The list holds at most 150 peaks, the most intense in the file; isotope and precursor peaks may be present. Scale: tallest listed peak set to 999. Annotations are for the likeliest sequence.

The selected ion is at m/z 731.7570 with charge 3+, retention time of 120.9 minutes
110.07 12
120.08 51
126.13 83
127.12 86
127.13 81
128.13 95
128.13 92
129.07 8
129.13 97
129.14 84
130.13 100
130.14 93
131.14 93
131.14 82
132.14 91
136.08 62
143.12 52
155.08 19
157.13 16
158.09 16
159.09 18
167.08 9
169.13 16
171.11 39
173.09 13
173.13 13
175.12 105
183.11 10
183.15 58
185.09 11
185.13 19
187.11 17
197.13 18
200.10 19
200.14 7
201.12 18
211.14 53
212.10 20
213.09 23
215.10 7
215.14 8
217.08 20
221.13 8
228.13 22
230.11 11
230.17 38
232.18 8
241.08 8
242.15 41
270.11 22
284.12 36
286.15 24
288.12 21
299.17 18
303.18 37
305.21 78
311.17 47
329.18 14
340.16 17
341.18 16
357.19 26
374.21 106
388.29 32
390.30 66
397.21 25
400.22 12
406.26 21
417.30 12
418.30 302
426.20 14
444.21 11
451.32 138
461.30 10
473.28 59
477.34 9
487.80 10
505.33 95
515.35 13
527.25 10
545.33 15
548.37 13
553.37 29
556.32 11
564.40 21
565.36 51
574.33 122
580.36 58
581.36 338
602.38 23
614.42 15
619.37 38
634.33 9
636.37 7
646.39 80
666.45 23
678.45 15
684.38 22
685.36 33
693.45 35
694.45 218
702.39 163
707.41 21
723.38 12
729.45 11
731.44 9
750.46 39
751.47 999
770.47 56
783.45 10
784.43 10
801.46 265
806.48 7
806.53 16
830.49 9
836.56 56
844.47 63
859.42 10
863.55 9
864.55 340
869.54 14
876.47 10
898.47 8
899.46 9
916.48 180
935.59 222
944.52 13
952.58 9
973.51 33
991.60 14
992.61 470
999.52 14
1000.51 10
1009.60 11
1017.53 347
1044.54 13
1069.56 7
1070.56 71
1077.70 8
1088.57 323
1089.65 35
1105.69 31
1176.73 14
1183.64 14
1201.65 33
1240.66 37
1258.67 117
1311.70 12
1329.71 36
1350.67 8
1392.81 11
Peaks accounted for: 126.13 -> reporter ion, 127.12 -> reporter ion, 127.13 -> reporter ion, 128.13 -> reporter ion, 128.13 -> reporter ion, 129.07 -> int(AG), 129.13 -> reporter ion, 129.14 -> reporter ion, 130.13 -> reporter ion, 130.14 -> reporter ion, 131.14 -> reporter ion, 131.14 -> reporter ion, 132.14 -> reporter ion, 136.08 -> immonium Y, 143.12 -> int(IG-CO), 155.08 -> int(AT-H2O), 157.13 -> int(LA-CO), 158.09 -> y1-NH3, 171.11 -> int(IG), 173.09 -> int(AT), 173.13 -> int(TV-CO), 175.12 -> y1, 183.11 -> int(TV-H2O), 185.13 -> int(LA), 187.11 -> int(DV-CO), 200.10 -> int(AQ), 200.14 -> int(VQ-CO), 201.12 -> int(TV), 212.10 -> int(QT-H2O), 215.10 -> int(DV), 217.08 -> int(TD), 228.13 -> int(VQ), 230.11 -> int(QT), 242.15 -> int(GLA), 270.11 -> int(ATD-H2O), 286.15 -> y2-NH3, 288.12 -> int(ATD), 299.17 -> int(VAQ), 303.18 -> y2, 305.21 -> intact tag, 311.17 -> int(VQT-H2O), 329.18 -> int(VQT), 357.19 -> y3-NH3, 374.21 -> y3, 390.30 -> a1, 400.22 -> int(QTVA), 418.30 -> b1, 444.21 -> int(TDVQ), 473.28 -> y4, 553.37 -> a2, 556.32 -> y5-H2O, 574.33 -> y5, 581.36 -> b2, 666.45 -> a3, 684.38 -> y6-H2O, 685.36 -> y6-NH3, 694.45 -> b3, 702.39 -> y6, 751.47 -> b4, 783.45 -> y7-H2O, 784.43 -> y7-NH3, 801.46 -> y7, 836.56 -> a5, 864.55 -> b5, 898.47 -> y8-H2O, 899.46 -> y8-NH3, 916.48 -> y8, 935.59 -> b6, 992.61 -> b7, 999.52 -> y9-H2O, 1000.51 -> y9-NH3, 1017.53 -> y9, 1070.56 -> y10-H2O, 1077.70 -> a8, 1088.57 -> y10, 1105.69 -> b8, 1176.73 -> b9, 1183.64 -> y11-H2O, 1201.65 -> y11, 1240.66 -> y12-H2O, 1258.67 -> y12, 1311.70 -> y13-H2O, 1329.71 -> y13, 1392.81 -> b11
Peptide call: [TMTpro]-LYIGLAGLATDVQTVAQR 99%
Elemental formula: C92[13C]7H166N24[15N]2O29 | Calculated mass: 2192.2490 Da | Mass error: +0.1 ppm | Explained intensity: 81% | Cleavages seen: 17 of 17 | From protein: Proteasome subunit beta type-3 (Psmb3, Q9R1P1) | Species: Mus musculus

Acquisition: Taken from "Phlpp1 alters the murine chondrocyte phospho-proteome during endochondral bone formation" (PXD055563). This one is from Mus musculus. Recorded for this sample: material: chondrocytes; extract: total protein (unenriched); fraction: 08. Protein cleavage by trypsin. Instrument | Orbitrap Fusion Lumos.